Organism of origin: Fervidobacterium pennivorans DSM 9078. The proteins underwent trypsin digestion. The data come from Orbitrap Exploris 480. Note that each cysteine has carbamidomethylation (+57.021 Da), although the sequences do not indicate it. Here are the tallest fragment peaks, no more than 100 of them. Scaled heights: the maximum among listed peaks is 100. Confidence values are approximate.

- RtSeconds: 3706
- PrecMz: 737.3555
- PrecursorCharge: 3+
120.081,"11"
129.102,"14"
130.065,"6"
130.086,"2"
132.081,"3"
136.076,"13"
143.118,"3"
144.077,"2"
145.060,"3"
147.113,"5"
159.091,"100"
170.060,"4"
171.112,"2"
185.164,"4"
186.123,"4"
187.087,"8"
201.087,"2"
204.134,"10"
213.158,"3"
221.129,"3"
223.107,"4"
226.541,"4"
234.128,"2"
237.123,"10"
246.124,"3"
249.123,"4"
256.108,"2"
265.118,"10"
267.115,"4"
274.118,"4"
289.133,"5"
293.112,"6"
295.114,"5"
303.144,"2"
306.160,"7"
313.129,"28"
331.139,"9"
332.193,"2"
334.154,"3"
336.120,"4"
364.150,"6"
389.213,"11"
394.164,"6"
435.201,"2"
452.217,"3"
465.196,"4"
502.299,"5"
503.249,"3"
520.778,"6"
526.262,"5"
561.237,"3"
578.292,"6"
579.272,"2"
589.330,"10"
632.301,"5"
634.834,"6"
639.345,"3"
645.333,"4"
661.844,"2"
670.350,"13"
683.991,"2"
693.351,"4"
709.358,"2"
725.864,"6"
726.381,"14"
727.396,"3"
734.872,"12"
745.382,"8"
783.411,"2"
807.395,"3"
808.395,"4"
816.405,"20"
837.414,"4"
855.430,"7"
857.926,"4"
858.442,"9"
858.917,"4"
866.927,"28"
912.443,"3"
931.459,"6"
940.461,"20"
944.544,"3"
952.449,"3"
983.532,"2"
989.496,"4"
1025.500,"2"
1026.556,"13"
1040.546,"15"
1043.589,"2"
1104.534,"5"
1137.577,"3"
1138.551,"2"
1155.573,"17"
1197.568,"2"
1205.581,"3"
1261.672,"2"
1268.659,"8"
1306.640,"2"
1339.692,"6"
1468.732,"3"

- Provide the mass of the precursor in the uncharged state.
  The value is 2209.045 Da, the product of (m/z − 1.00728) and 3.

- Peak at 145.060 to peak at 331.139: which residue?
  A gap of 186.079 fits tryptophan (W), residue mass 186.079.

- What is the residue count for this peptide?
  20 residues.

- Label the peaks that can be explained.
  147.113: y1; 204.134: y2; 332.193: y3; 389.213: y4; 502.299: y5; 589.330: y6; 855.430: y8; 983.532: y9; 1040.546: y10; 520.778: y10++; 1155.573: y11; 578.292: y11++; 1268.659: y12; 634.834: y12++; 1339.692: y13; 670.350: y13++; 1468.732: y14; 734.872: y14++; 816.405: y15++; 866.927: y16++; 940.461: y17++; 145.060: b2; 331.139: b3; 129.102: y1-H2O; 130.086: y1-NH3; 186.123: y2-H2O; 709.358: y7-NH3; 837.414: y8-H2O; 1138.551: y11-NH3; 661.844: y13-NH3++; 725.864: y14-H2O++; 807.395: y15-H2O++; 857.926: y16-H2O++; 931.459: y17-H2O++; 313.129: b3-H2O; 303.144: a3; 143.118: int. LG-CO; 171.112: int. LG; 201.087: int. EA; 221.129: int. FT-CO; 237.123: int. TY-CO; 246.124: int. SW-CO; 249.123: int. FT; 256.108: int. SW-H2O; 265.118: int. TY; 274.118: int. SW; 293.112: int. YE; 306.160: int. WF-CO; 334.154: int. WF; 364.150: int. YEA; 435.201: int. WFT; 465.196: int. TYEA; 120.081: Imm-F; 136.076: Imm-Y; 159.091: Imm-W

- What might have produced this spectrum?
  GSWFTYEALDGKEHSLGQGK
ID confidence: near certain, 99%
Also possible: none

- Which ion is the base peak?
  m/z 159.091 is labelled Imm-W, which refers to the immonium ion of tryptophan.

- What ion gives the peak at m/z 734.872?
  Ion: y14++. m/z: 734.872. Corresponds to the last 14 residues (EALDGKEHSLGQGK), charge 2+.

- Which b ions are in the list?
  b2 and b3.

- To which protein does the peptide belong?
  Protein RecA (recA, H9UDW4), residues 289 to 308.